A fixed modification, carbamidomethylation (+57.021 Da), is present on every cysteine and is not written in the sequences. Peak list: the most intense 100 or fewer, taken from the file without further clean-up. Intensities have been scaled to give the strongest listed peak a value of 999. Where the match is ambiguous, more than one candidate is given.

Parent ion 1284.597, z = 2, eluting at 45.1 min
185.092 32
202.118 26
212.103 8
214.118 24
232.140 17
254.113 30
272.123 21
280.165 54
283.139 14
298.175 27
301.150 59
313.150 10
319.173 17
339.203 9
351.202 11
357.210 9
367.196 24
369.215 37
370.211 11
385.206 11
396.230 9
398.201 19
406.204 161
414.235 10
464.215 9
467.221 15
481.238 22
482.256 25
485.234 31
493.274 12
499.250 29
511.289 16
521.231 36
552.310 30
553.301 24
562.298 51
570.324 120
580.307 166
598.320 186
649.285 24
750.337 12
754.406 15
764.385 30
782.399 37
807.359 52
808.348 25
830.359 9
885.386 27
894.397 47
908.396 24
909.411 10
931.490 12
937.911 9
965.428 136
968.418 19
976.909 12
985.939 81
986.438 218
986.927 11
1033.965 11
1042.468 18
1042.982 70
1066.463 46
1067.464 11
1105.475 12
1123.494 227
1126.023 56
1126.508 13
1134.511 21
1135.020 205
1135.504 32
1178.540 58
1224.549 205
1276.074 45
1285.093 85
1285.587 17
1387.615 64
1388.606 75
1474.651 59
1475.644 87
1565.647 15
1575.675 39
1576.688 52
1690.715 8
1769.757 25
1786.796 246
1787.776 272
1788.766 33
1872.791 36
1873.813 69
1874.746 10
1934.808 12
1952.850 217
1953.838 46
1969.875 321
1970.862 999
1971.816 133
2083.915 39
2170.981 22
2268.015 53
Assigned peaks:
m/z 232.140: y2 +GR
m/z 319.173: y3 +S
m/z 406.204: y4 +S
m/z 521.231: y5 +D
m/z 649.285: y6 +Q
m/z 750.337: y7 +T
m/z 807.359: y8 +G
m/z 908.396: y9 +T
m/z 965.428: y10 +G
m/z 1066.463: y11 +T
m/z 1123.494: y12 +G
m/z 1224.549: y13 +T
m/z 1387.615: y14 +Y
m/z 1474.651: y15 +S
m/z 1575.675: y16 +T
m/z 1786.796: y18 +PN
m/z 1873.813: y19 +S
m/z 1970.862: y20 +P
m/z 985.939: y20^2+
m/z 2083.915: y21 +L
m/z 1042.468: y21^2+
m/z 2170.981: y22 +S
m/z 2268.015: y23 +P
m/z 1134.511: y23^2+
m/z 214.118: b3 +GGV
m/z 301.150: b4 +S
m/z 398.201: b5 +P
m/z 485.234: b6 +S
m/z 598.320: b7 +L
m/z 782.399: b9 +PS
m/z 1105.475: y12-H2O
m/z 1769.757: y18-NH3
m/z 885.386: y18-NH3^2+
m/z 1952.850: y20-H2O
m/z 1033.965: y21-NH3^2+
m/z 1126.023: y23-NH3^2+
m/z 283.139: b4-H2O
m/z 467.221: b6-H2O
m/z 580.307: b7-H2O
m/z 764.385: b9-H2O
m/z 370.211: a5
m/z 570.324: a7
m/z 754.406: a9
m/z 1276.074: parent-NH3^2+
m/z 185.092: SP internal
m/z 212.103: PN internal
m/z 254.113: SPS-H2O internal
m/z 272.123: SPS internal
m/z 280.165: PSL-H2O internal
m/z 298.175: PSL internal
m/z 313.150: PNT internal
m/z 385.206: SPSL internal
m/z 1067.464: y11 M+1
m/z 1475.644: y15 M+1
m/z 1576.688: y16 M+1
m/z 1953.838: y20-H2O M+1
Interpretation: GGVSPSLPSPNTSYTGTGTGTQDSSGR
How sure: high, 99%
PTMs: none
Molecular formula: C104H166N32O44
Calculated monoisotopic mass: 2567.1736 Da
Share of listed intensity explained: 66%
Backbone bonds with an ion: 22 of 26
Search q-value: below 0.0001
Protein match: Attractin/MKLN-like beta-propeller domain-containing protein (SMACR_08932, A0A8S8ZS68)
Protein positions: 661-687
Species: Sordaria macrospora
Measured neutral mass: 2567.179 Da

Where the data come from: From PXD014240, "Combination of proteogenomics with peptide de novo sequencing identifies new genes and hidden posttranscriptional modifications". Taxonomy: Sordaria macrospora. The sample: strain: R19027 (wild type); genotype: wild type; genome: PRJNA391581; material: mycelium; time: 7 days; medium: BMM liquid medium; method: trypsin digestion, pH 8. The protease used was trypsin.